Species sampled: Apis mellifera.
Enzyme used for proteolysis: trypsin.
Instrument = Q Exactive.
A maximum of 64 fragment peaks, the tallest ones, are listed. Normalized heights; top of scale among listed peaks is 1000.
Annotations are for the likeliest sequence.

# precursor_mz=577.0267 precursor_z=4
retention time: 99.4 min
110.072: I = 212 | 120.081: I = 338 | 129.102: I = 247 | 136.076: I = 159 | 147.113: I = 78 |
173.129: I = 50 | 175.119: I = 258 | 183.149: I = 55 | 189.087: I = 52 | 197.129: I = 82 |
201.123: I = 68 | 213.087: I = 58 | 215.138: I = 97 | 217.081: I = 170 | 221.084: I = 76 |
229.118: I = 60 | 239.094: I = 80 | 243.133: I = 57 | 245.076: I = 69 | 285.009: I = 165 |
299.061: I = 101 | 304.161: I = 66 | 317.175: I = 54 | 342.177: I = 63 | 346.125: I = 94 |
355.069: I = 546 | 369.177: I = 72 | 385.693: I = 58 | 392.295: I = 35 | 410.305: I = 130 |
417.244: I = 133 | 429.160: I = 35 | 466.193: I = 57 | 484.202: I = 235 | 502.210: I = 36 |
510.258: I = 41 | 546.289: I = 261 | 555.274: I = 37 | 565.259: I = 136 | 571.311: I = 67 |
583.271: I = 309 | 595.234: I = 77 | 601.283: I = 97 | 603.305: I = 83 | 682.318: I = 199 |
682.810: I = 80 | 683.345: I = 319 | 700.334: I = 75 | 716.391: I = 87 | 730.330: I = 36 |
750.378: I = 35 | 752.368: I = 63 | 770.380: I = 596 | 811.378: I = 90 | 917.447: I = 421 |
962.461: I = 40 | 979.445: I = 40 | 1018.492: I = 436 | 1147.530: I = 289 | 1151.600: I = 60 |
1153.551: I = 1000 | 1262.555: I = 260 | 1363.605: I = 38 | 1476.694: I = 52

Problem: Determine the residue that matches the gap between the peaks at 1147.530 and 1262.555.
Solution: The step is 115.025; aspartate (D) has residue mass 115.027 and matches it.

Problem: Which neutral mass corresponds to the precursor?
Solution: Using (m/z − 1.00728) × 4, the mass is 2304.078 Da.

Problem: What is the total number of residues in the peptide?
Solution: 19 amino acid residues.

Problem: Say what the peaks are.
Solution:
y1 175.119
y2 304.161
y3 417.244
y4 546.289
y5 683.345
y5²⁺ 342.177
y6 770.380
y6²⁺ 385.693
y7 917.447
y8 1018.492
y9 1147.530
y10 1262.555
y11 1363.605
y11²⁺ 682.318
y12 1476.694
b4 502.210
b5 601.283
y6-H2O 752.368
y9-H2O²⁺ 565.259
y12-NH3²⁺ 730.330
b3-H2O 369.177
b4-H2O 484.202
b5-H2O 583.271
b7-H2O 811.378
internal TD-CO 189.087
internal LT-H2O 197.129
internal VE-CO 201.123
internal LT 215.138
internal TD 217.081
internal VE 229.118
internal EL 243.133
internal DE 245.076
internal TDE 346.125
immonium H 110.072
immonium F 120.081

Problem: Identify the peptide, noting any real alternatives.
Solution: EEKDVVELTDETFSHELER, 0.99

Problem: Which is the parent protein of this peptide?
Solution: Protein disulfide-isomerase (LOC409911, A0A7M7TFL1), residues 19 to 37.

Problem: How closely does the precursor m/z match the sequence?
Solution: Against the calculated m/z of 577.0262, the error is +0.8 ppm.

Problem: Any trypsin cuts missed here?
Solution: Missed cleavage count: 1; located after K3.